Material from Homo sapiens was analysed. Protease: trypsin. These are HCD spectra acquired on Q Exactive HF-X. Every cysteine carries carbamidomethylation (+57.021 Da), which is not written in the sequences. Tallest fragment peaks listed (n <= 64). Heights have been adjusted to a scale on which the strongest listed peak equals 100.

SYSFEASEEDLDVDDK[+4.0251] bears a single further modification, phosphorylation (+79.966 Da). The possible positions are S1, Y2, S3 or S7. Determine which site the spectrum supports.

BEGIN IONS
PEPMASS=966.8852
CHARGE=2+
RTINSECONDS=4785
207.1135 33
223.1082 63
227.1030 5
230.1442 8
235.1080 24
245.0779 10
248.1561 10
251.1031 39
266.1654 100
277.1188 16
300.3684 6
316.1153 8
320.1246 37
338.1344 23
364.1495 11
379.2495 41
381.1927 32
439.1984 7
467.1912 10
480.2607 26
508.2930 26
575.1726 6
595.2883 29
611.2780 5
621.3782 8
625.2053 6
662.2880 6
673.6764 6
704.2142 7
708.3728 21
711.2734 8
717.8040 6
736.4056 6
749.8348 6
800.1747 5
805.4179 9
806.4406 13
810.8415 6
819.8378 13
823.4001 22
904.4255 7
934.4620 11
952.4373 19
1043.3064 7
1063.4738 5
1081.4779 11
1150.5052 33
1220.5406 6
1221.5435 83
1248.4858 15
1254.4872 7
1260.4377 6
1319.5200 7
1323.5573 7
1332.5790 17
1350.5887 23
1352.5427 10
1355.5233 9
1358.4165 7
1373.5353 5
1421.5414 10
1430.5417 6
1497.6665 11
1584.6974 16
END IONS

Agreement with b3 at 338.1344, y10 at 1248.4858 and y11 at 1319.5200 is found for S7 but not for S3. The ion evidence from b2 at 251.1031, b3 at 338.1344 and y10 at 1248.4858 matches a modified S7 and not a modification on Y2. b2 at 251.1031, b3 at 338.1344 and y10 at 1248.4858 will fit S7 but will not fit S1. So it is S7: SYSFEAS[+79.9663]EEDLDVDDK[+4.0251].

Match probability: 99%
Ions assigned:
* 207.1135 = int(SF-CO)
* 223.1082 = a2
* 235.1080 = int(SF)
* 245.0779 = int(ED)
* 248.1561 = y2-H2O
* 251.1031 = b2
* 266.1654 = y2
* 277.1188 = int(FE)
* 320.1246 = b3-H2O
* 338.1344 = b3
* 364.1495 = int(SFE)
* 381.1927 = y3
* 467.1912 = b4-H2O
* 480.2607 = y4
* 595.2883 = y5
* 611.2780 = y11-H3PO4^2+
* 708.3728 = y6
* 823.4001 = y7
* 952.4373 = y8
* 1063.4738 = y9-H2O
* 1081.4779 = y9
* 1150.5052 = y10-H3PO4
* 1221.5435 = y11-H3PO4
* 1248.4858 = y10
* 1319.5200 = y11
* 1350.5887 = y12-H3PO4
* 1355.5233 = b12-H3PO4
* 1430.5417 = y12-H2O
* 1497.6665 = y13-H3PO4
* 1584.6974 = y14-H3PO4